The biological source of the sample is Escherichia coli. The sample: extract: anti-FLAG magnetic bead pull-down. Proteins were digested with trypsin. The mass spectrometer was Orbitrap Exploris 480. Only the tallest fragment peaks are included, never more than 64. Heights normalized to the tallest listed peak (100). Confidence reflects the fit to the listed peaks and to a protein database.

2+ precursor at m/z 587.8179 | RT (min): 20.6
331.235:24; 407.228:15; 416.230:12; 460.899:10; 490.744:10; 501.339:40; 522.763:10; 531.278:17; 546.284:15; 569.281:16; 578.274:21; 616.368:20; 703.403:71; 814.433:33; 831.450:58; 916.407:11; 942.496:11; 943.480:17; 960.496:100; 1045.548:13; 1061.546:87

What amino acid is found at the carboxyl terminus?
Lysine (K)

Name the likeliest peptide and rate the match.
- ITEQSDGLLAK	0.99

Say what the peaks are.
y9+ (960.496) | y10+ (1061.546) | y7+ (703.403) | y8+ (831.450) | y5+ (501.339) | y8-NH3+ (814.433) | y3+ (331.235) | y6+ (616.368) | y10++ (531.278) | y9-NH3+ (943.480) | y8-H2O++ (407.228) | y8++ (416.230) | y9-H2O+ (942.496) | y10-NH3++ (522.763)

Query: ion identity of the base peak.
The signal at m/z 960.496 corresponds to y9+, namely the last 9 residues (EQSDGLLAK), charge 1+.

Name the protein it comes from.
PTS system glucitol/sorbitol-specific EIIB component (srlE, P56580), residues 140 to 150.

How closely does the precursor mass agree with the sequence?
The calculated m/z equals 587.8193; accordingly, the error equals -2.4 ppm.